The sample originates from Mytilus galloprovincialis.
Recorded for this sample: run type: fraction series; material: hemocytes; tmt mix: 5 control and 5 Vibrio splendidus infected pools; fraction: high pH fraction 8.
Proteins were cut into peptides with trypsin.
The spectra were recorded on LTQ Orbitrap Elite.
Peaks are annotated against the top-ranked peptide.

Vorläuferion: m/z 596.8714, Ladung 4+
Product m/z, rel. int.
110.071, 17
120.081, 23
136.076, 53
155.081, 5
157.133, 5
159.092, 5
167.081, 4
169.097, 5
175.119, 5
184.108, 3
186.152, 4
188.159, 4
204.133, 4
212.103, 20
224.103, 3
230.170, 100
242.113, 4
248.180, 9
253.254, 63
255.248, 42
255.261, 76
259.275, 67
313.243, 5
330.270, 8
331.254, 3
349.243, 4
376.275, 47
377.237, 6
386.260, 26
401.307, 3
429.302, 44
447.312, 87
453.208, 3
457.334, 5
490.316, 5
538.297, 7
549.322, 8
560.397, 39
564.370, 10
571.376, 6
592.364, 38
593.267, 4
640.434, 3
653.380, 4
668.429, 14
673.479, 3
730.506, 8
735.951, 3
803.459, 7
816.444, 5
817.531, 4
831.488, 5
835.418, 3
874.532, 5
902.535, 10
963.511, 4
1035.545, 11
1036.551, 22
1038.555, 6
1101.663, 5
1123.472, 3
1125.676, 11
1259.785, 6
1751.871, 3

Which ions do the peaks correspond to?
136.076 is immonium Y, 212.103 is internal-PGG, 224.103 is internal-GPS-H2O, 230.170 is tag ion, 242.113 is internal-GPS, 376.275 is y1, 401.307 is a2, 429.302 is b2, 447.312 is y2, 453.208 is internal-PGGPSG, 560.397 is y3, 564.370 is a3, 571.376 is internal-NVK(tmt), 592.364 is b3, 668.429 is internal-PNVK(tmt), 673.479 is y4, 730.506 is y5, 735.951 is b10++, 803.459 is b5, 817.531 is y6, 874.532 is a6, 902.535 is b6, 1125.676 is y10, 1259.785 is b7

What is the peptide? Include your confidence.
1) AK(tmt)YPNVK(tmt)PGGPSGLLAK(tmt) (0.99)

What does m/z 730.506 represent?
m/z 730.506 is due to y5, that is, the last 5 residues (GLLAK), charge 1+.

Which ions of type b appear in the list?
b2, b3, b5, b6, b7 and b10.

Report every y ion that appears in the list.
y1, y2, y3, y4, y5, y6 and y10.

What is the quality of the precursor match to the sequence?
Theoretical m/z = 596.8713, thus error = +0.2 ppm.